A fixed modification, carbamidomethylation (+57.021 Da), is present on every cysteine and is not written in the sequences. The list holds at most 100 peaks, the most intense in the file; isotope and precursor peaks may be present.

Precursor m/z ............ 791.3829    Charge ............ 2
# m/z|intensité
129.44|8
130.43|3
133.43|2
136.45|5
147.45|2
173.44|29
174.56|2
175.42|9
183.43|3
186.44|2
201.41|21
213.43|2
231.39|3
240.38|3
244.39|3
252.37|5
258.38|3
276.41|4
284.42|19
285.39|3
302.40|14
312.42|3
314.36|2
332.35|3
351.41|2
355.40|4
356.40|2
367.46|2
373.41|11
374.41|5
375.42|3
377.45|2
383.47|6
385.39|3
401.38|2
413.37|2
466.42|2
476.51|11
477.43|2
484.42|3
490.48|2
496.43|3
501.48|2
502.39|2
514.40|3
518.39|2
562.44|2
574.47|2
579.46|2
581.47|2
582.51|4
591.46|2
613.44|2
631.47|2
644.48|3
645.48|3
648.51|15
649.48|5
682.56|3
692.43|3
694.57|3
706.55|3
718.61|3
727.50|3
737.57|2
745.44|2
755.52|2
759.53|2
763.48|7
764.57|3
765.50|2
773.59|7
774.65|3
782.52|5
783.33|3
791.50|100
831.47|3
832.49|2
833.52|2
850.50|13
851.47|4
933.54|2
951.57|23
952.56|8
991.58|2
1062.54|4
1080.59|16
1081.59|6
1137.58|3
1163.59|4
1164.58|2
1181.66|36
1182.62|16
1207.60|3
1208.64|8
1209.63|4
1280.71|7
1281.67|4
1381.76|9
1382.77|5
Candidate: TVTVTETSDGDTVTR
Assignment confidence: 0.99
Intensity explained: 55%
Cleavages seen: 12 of 14
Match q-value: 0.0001
Observed mass: 1580.751 Da
Order taken from the database: T1-V2, D11-T12
What each peak is:
  175.42 y1
  276.41 y2
  591.46 y5
  648.51 y6
  763.48 y7
  850.50 y8
  951.57 y9
  1080.59 y10
  1181.66 y11
  1280.71 y12
  1381.76 y13
  201.41 b2
  302.40 b3
  401.38 b4
  502.39 b5
  991.58 b10
  1207.60 b12
  258.38 y2-18
  574.47 y5-17
  745.44 y7-18
  833.52 y8-17
  933.54 y9-18
  1062.54 y10-18
  1163.59 y11-18
  582.51 y11-18^2
  682.56 y13-18^2
  284.42 b3-18
  383.47 b4-18
  484.42 b5-18
  613.44 b6-18
  173.44 a2
  476.51 y4 or y9^2
  782.52 prec-18^2
  649.48 y6 isotope
  764.57 y7 isotope
  851.47 y8 isotope
  952.56 y9 isotope
  1081.59 y10 isotope
  1182.62 y11 isotope
  1281.67 y12 isotope
  1382.77 y13 isotope

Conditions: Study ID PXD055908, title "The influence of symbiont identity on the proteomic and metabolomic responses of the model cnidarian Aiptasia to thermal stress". Taxonomy: Exaiptasia diaphana. Experimental condition: material: host tissue fraction (symbionts removed). Digestion was done with trypsin. Precursors were fragmented using HCD; instrument: Orbitrap Fusion Lumos. Fragments were measured at unit resolution, so match them within 0.5 m/z.